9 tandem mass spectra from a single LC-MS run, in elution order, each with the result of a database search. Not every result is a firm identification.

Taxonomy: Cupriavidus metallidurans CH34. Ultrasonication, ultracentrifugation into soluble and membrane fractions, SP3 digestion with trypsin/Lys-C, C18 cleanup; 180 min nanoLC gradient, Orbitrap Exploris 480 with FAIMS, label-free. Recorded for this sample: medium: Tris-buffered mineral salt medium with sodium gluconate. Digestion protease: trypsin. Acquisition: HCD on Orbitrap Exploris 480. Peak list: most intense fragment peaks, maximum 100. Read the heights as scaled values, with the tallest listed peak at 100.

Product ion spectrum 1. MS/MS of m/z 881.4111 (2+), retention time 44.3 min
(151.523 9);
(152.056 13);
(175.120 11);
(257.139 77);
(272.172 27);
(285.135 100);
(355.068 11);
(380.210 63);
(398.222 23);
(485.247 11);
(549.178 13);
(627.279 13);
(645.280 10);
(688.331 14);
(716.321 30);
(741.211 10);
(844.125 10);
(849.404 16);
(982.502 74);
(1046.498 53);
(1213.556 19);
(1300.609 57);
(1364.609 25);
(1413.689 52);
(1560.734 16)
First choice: HFISC[+57.0215]APIAGSGGGM[+15.9949]QR
Confidence in the match: 90%
Backbone bonds with an ion: 6 of 16
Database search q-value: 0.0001
Species: Cupriavidus metallidurans
Labelled peaks:
* 175.120 = y1
* 257.139 = a2
* 285.135 = b2
* 380.210 = b3-H2O
* 398.222 = b3
* 485.247 = b4
* 627.279 = b5-H2O
* 645.280 = b5
* 716.321 = b6
* 982.502 = y11-CH4SO
* 1046.498 = y11
* 1300.609 = y14-CH4SO
* 1364.609 = y14
* 1413.689 = y15-CH4SO

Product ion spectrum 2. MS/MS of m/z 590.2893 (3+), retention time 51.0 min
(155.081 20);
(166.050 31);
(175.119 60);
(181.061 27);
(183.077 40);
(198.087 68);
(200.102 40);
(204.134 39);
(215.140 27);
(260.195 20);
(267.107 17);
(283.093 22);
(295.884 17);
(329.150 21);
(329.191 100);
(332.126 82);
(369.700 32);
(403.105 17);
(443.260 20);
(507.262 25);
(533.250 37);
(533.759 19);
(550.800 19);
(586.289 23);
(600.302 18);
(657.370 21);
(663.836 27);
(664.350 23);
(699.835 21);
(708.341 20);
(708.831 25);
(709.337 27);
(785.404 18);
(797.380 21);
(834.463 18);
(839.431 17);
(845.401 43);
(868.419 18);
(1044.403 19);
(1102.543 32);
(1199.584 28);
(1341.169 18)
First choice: AQENPEHEITIGM[+15.9949]VGK
Confidence in the match: 90%
Backbone bonds with an ion: 7 of 15
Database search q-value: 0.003
Species: Cupriavidus metallidurans
Labelled peaks:
* 183.077 = b2-NH3
* 200.102 = b2
* 204.134 = y2
* 329.150 = b3
* 443.260 = y5-CH4SO
* 507.262 = y5
* 550.800 = y10 2+
* 663.836 = y12 2+
* 834.463 = y8

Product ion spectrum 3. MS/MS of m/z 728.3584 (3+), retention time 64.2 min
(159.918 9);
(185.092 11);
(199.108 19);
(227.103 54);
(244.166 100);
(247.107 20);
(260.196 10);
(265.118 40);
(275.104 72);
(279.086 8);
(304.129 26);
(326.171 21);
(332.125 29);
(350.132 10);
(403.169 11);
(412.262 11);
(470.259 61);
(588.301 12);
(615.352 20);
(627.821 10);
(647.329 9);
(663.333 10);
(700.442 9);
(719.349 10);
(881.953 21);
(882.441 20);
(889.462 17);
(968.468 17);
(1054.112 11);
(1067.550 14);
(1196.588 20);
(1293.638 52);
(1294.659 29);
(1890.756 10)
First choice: EYGAPEVLQETQRPDPEPK
Confidence in the match: 90%
Backbone bonds with an ion: 6 of 18
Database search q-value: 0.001
Species: Cupriavidus metallidurans
Labelled peaks:
* 199.108 = PE-CO internal
* 227.103 = PE internal
* 244.166 = y2
* 265.118 = a2
* 275.104 = b2-H2O
* 326.171 = PEV internal
* 332.125 = b3-H2O
* 350.132 = b3
* 470.259 = y4
* 881.953 = y15 2+
* 1067.550 = y9
* 1196.588 = y10

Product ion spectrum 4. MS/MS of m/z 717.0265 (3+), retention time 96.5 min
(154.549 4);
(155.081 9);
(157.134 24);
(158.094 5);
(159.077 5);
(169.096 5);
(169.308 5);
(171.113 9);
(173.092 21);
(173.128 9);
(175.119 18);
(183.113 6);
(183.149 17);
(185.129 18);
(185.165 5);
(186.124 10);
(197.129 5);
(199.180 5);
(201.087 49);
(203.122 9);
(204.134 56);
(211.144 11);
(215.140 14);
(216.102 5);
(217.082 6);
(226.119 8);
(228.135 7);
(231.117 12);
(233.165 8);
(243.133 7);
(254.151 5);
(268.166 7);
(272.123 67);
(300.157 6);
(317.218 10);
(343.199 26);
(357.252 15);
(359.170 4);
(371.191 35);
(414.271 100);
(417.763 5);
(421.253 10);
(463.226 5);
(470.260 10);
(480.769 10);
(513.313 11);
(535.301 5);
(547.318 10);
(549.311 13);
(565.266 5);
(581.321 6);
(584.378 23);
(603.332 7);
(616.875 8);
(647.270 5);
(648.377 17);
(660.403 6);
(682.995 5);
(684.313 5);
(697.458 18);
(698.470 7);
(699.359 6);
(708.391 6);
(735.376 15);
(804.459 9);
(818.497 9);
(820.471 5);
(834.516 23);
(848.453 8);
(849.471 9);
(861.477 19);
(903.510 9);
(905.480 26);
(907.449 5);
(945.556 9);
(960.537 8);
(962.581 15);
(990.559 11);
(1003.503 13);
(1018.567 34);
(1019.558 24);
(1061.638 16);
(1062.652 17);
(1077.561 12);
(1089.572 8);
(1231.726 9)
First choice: ELGATDAATEISEGSGLSVSVR
Confidence in the match: 90%
Backbone bonds with an ion: 9 of 21
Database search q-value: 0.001
Species: Cupriavidus metallidurans
Labelled peaks:
* 158.094 = y1-NH3
* 175.119 = y1
* 215.140 = a2
* 243.133 = b2
* 300.157 = b3
* 343.199 = a4
* 371.191 = b4
* 547.318 = y5
* 660.403 = y6
* 804.459 = y8
* 861.477 = y9
* 1077.561 = y11

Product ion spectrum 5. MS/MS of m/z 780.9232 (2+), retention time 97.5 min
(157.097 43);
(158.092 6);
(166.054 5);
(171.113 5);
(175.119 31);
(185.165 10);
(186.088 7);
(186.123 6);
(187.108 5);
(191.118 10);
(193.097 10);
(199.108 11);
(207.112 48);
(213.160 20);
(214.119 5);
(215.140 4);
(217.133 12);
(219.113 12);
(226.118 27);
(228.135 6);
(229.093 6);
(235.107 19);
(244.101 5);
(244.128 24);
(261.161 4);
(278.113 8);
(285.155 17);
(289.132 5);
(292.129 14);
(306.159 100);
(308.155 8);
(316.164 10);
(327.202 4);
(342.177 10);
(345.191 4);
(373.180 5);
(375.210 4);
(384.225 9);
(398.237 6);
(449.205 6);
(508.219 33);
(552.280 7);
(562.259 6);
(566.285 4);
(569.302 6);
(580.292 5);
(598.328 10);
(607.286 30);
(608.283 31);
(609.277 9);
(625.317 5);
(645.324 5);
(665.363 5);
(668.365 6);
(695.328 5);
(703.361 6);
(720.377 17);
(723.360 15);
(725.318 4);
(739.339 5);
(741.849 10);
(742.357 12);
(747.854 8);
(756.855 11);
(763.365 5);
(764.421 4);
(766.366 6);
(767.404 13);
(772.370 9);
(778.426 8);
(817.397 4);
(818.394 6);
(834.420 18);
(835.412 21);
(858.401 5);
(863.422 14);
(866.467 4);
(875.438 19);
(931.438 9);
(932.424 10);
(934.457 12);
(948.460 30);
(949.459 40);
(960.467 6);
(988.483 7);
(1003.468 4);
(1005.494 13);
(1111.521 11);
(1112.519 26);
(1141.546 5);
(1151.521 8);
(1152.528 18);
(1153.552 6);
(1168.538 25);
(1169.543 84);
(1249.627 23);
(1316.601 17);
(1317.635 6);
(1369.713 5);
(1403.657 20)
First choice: LVVPFAAGGSTDLSAR
Confidence in the match: 90%
Backbone bonds with an ion: 6 of 15
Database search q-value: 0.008
Species: Cupriavidus metallidurans
Labelled peaks:
* 158.092 = y1-NH3
* 175.119 = y1
* 185.165 = a2
* 213.160 = b2
* 316.164 = y3-NH3
* 625.317 = y13 2+
* 645.324 = y6-NH3
* 863.422 = y9
* 934.457 = y10
* 1005.494 = y11
* 1249.627 = y13
Probably mixed in: GVSFGYNNLVSDMR, charge 2, m/z 779.87; its peaks: b2 157.097, b3 244.128, y2 306.159, y4 508.219, y5 607.286, y8 948.460, y9 1111.521, y10 1168.538

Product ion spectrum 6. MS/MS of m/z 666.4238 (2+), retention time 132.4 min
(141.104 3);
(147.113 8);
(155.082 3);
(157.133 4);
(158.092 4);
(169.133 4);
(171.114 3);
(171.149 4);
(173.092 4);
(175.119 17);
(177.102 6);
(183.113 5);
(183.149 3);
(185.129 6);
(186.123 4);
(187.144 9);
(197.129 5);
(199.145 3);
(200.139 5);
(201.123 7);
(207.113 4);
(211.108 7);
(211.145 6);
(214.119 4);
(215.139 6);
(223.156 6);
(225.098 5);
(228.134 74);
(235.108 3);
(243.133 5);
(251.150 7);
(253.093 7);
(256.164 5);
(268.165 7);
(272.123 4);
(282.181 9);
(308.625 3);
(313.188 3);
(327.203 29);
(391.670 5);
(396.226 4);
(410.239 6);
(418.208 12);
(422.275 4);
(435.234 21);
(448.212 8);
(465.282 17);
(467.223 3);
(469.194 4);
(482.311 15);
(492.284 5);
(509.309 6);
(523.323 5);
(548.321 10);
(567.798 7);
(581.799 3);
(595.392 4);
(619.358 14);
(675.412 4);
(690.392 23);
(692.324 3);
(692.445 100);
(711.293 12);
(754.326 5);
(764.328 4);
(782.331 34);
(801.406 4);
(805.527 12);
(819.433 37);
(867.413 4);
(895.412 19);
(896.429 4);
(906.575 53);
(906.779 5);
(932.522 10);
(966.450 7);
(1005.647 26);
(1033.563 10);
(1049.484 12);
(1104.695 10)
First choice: LNVVTIPLPPLR
Confidence in the match: 99%
Backbone bonds with an ion: 8 of 11
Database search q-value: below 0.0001
Species: Cupriavidus metallidurans
Labelled peaks:
* 158.092 = y1-NH3
* 171.149 = VV-CO internal
* 175.119 = y1
* 183.113 = VT-H2O internal
* 183.149 = IP-CO internal
* 186.123 = NV-CO internal
* 187.144 = TI-CO internal
* 197.129 = TI-H2O internal
* 199.145 = VV internal
* 200.139 = a2
* 201.123 = VT internal
* 211.108 = b2-NH3
* 211.145 = IP internal
* 214.119 = NV internal
* 215.139 = TI internal
* 228.134 = b2
* 313.188 = NVV internal
* 327.203 = b3
* 465.282 = y4-NH3
* 482.311 = y4
* 509.309 = b5-H2O
* 595.392 = y5
* 675.412 = y6-NH3
* 692.445 = y6
* 805.527 = y7
* 906.575 = y8
* 1005.647 = y9
Probably mixed in: HLSEEDALATLEAALPYR, charge 3, m/z 667.01; its peaks: b2 251.150, y3 435.234, b4 467.223, y4 548.321, y5 619.358, y6 690.392, b6 711.293, b7 782.331, y7 819.433, b8 895.412, y8 932.522, b9 966.450, y9 1033.563

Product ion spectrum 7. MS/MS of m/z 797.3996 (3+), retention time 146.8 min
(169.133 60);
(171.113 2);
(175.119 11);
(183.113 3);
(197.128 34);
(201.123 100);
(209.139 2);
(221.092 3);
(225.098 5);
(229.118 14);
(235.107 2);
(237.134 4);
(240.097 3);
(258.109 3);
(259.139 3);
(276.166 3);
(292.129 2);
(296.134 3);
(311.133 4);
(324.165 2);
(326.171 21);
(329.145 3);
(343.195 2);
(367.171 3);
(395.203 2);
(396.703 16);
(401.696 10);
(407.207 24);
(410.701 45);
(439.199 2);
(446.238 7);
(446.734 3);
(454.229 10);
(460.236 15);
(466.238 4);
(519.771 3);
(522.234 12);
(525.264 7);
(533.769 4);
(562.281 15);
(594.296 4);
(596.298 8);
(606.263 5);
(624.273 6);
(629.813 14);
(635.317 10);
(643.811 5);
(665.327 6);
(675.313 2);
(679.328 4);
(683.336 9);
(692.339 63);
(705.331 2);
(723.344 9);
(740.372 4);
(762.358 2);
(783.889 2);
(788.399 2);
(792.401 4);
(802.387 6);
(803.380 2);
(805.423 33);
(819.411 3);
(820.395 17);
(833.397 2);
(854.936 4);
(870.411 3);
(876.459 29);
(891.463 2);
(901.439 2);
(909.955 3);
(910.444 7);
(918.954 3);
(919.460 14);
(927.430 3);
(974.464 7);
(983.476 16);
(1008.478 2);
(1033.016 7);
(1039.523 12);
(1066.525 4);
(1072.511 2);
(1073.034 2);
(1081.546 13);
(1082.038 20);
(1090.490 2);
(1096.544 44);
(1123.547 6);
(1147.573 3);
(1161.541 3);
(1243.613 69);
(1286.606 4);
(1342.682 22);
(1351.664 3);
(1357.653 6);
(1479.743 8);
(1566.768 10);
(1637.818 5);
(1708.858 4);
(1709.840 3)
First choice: DIPVEQAASHVFGYAIGLDMTR
Confidence in the match: 99%
Backbone bonds with an ion: 20 of 21
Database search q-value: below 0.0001
Species: Cupriavidus metallidurans
Labelled peaks:
* 169.133 = PV-CO internal
* 171.113 = IG internal
* 175.119 = y1
* 197.128 = PV internal
* 201.123 = a2
* 209.139 = HV-CO internal
* 221.092 = GY internal
* 225.098 = SH internal
* 229.118 = b2
* 235.107 = YA internal
* 237.134 = HV internal
* 240.097 = EQ-H2O internal
* 258.109 = EQ internal
* 259.139 = y2-NH3
* 276.166 = y2
* 292.129 = GYA internal
* 296.134 = ASH internal
* 311.133 = EQA-H2O internal
* 324.165 = SHV internal
* 326.171 = b3
* 329.145 = EQA internal
* 367.171 = AASH internal
* 395.203 = ASHV internal
* 407.207 = y3
* 439.199 = FGYA internal
* 454.229 = PVEQ internal
* 522.234 = y4
* 525.264 = PVEQA internal
* 635.317 = y5
* 675.313 = y6-NH3
* 692.339 = y6
* 740.372 = y13 2+
* 783.889 = y14 2+
* 788.399 = y7-NH3
* 805.423 = y7
* 819.411 = y15 2+
* 876.459 = y8
* 909.955 = y17-H2O 2+
* 910.444 = y17-NH3 2+
* 918.954 = y17 2+
* 974.464 = y18-H2O 2+
* 983.476 = y18 2+
* 1033.016 = y19 2+
* 1039.523 = y9
* 1081.546 = y20 2+
* 1096.544 = y10
* 1147.573 = b11
* 1243.613 = y11
* 1342.682 = y12
* 1351.664 = b13
* 1479.743 = y13
* 1566.768 = y14
* 1637.818 = y15
* 1708.858 = y16

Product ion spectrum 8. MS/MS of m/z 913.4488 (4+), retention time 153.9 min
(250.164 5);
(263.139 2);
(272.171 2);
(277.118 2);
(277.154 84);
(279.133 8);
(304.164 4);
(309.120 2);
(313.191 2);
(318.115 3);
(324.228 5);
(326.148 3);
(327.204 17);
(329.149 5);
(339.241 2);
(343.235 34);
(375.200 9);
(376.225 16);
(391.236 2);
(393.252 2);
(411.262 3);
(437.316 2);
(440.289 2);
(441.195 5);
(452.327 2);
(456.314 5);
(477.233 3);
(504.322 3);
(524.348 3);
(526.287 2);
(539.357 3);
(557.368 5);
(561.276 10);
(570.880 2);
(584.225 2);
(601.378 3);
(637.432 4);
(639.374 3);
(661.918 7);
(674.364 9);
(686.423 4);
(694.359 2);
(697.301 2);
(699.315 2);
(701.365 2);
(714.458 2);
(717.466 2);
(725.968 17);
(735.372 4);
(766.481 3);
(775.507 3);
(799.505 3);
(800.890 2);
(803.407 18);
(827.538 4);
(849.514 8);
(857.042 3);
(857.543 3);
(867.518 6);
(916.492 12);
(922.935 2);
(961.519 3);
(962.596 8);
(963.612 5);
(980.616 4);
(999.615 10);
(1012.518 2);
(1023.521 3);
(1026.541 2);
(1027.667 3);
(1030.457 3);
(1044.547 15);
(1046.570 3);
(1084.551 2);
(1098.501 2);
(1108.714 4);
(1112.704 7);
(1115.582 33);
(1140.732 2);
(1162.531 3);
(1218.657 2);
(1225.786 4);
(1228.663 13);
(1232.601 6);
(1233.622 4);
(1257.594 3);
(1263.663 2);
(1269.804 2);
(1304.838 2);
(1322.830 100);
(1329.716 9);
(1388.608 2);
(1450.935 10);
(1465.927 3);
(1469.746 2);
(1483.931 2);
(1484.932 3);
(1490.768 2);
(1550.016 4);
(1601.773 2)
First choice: LVNLGC[+57.0215]ATGHPSYVMSSSFANQTIAQIELWAER
Confidence in the match: 90%
Backbone bonds with an ion: 15 of 32
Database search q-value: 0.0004
Species: Cupriavidus metallidurans
Labelled peaks:
* 304.164 = y2
* 327.204 = b3
* 375.200 = y3
* 440.289 = b4
* 561.276 = y4
* 674.364 = y5
* 735.372 = b14 2+
* 800.890 = b15 2+
* 803.407 = y6
* 916.492 = y7
* 922.935 = b18-NH3 2+
* 1023.521 = b10
* 1026.541 = y8-H2O
* 1044.547 = y8
* 1115.582 = y9
* 1228.663 = y10
* 1257.594 = y22-NH3 2+
* 1329.716 = y11
* 1469.746 = b14

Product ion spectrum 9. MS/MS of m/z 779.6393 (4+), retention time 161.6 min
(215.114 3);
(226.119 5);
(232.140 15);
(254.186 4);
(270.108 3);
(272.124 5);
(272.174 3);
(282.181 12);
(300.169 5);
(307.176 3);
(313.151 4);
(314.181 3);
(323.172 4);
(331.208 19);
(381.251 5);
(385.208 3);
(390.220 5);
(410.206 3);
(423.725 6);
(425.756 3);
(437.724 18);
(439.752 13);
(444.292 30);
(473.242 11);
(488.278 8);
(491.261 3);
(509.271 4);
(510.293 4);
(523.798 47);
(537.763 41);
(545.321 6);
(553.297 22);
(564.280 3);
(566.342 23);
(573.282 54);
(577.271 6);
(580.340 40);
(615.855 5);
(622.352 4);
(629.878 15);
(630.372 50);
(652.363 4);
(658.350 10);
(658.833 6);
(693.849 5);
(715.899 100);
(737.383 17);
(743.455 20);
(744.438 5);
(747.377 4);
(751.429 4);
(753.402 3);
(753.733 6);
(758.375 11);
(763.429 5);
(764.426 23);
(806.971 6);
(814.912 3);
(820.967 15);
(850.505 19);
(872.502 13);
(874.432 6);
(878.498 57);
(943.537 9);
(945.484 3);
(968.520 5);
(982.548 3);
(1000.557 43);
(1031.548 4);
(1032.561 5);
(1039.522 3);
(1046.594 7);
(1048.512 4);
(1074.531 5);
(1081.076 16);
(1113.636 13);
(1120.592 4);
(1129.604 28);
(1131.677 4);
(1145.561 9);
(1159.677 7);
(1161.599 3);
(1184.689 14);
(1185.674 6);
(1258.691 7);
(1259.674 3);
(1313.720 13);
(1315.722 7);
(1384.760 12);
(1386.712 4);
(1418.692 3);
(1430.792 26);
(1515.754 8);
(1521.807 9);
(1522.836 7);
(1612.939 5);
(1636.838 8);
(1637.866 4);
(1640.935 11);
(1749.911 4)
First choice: HVPENPFFAANADIVPELETYMDALRR
Confidence in the match: 60%
Labelled peaks:
* 307.176 = y5-NH3 2+
* 577.271 = b5
* 630.372 = y5
* 747.377 = y12 2+
* 1074.531 = y19 2+
Probably mixed in: AGIFRPHVPAIVGDPLPPQSVIDHAEAIGAELWLVGR, charge 5, m/z 780.43; its peaks: y2 232.140, y3 331.208, y4 444.292, b5 545.321, y6 743.455, y7 872.502, b8 878.498, y8 943.537, y9 1000.557, b10 1046.594, y10 1113.636, b11 1159.677, y12 1313.720, y13 1384.760, b14 1430.792, y15 1636.838, b16 1640.935